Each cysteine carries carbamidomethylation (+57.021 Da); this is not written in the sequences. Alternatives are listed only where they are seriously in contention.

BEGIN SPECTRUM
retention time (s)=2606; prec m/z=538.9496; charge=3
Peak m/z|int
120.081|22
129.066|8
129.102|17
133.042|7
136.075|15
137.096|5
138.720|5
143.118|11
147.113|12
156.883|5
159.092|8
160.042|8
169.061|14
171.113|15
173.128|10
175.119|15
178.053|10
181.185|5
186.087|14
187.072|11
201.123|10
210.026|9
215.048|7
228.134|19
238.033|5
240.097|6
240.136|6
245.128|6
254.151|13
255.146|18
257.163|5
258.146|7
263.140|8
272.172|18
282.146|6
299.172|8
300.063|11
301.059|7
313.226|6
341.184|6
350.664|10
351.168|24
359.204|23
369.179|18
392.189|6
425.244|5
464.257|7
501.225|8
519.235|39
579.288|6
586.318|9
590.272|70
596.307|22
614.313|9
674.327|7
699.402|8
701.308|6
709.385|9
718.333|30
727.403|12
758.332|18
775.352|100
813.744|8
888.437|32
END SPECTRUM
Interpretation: EGISLGGILGQACSPR
Match confidence: 99%
Close rivals: nothing close
Modifications: only the fixed ones
Molecular formula: C67H115N21O23S
Precursor error: +4.6 ppm
Backbone bonds with an ion: 10 of 15
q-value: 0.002
Precursor neutral mass: 1613.827 Da
Order not shown by the fragments: E1-G2, I3-G7
Identified fragments: [(133.042, "C(cam) immonium"), (143.118, "internal-GI-28"), (169.061, "b2-18"), (171.113, "internal-GI"), (173.128, "internal-IS-28"), (175.119, "y1"), (186.087, "internal-GQ"), (187.072, "b2"), (201.123, "internal-IS"), (228.134, "internal-LGG"), (240.136, "internal-GIS-18"), (255.146, "y2-17"), (258.146, "internal-GIS"), (272.172, "y2"), (282.146, "b3-18"), (299.172, "internal-LGQ"), (350.664, "y6-18(2+)"), (359.204, "y3"), (369.179, "b4-18"), (501.225, "y4-18"), (519.235, "y4"), (586.318, "a7"), (590.272, "y5"), (596.307, "b7-18"), (614.313, "b7"), (699.402, "a8"), (701.308, "y6-17"), (709.385, "b8-18"), (718.333, "y6"), (727.403, "b8"), (758.332, "y7-17"), (775.352, "y7"), (888.437, "y8")]

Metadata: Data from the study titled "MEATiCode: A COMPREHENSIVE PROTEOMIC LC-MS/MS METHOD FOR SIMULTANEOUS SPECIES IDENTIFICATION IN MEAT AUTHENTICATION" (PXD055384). Conditions of this sample: extract: ammonium bicarbonate protein extract, tryptic digest. The peptides result from digestion with trypsin. Instrument: Q Exactive (fragmentation by HCD).